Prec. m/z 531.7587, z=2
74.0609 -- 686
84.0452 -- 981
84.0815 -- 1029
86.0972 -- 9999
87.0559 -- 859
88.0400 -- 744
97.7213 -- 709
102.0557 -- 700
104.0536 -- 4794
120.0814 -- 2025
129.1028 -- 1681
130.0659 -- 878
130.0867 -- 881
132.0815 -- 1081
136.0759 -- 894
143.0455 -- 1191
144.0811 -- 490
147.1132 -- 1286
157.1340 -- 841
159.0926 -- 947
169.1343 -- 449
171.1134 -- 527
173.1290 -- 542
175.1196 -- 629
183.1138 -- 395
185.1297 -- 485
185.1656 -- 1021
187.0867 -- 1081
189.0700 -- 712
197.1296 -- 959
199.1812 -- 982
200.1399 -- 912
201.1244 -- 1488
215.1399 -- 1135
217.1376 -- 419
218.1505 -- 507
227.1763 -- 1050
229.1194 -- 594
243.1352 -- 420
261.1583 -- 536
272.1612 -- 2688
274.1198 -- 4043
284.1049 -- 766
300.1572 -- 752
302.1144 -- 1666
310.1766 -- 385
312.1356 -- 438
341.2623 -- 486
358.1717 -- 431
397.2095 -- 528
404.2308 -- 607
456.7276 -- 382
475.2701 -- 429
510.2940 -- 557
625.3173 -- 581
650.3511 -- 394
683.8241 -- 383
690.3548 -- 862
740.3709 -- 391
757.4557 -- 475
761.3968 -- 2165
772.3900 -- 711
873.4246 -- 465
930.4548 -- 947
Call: DWANTAWAK [0.99]
Theoretical neutral mass: 1061.4930 Da
Mass error: +9.2 ppm
Matched intensity: 33%
What each peak is:
- 147.11: y1 +K
- 218.15: y2 +A
- 404.23: y3 +W
- 475.27: y4 +A
- 690.35: y6 +NT
- 761.40: y7 +A
- 302.11: b2 +DW
- 129.10: y1-H2O
- 130.09: y1-NH3
- 200.14: y2-H2O
- 201.12: y2-NH3
- 930.45: y8-NH3
- 284.10: b2-H2O
- 88.04: a1
- 274.12: a2
- 358.17: internal ANTA
- 74.06: immonium T
- 84.08: immonium K-NH3
- 87.06: immonium N
- 159.09: immonium W

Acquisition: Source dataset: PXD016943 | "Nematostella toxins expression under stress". Species of origin: Nematostella vectensis. Sample conditions: material: whole polyps (3 females pooled); strain: North Carolina population; treatment: control (20 °C, normal conditions). Digestion enzyme: trypsin. Run on Q Exactive, fragmented with HCD.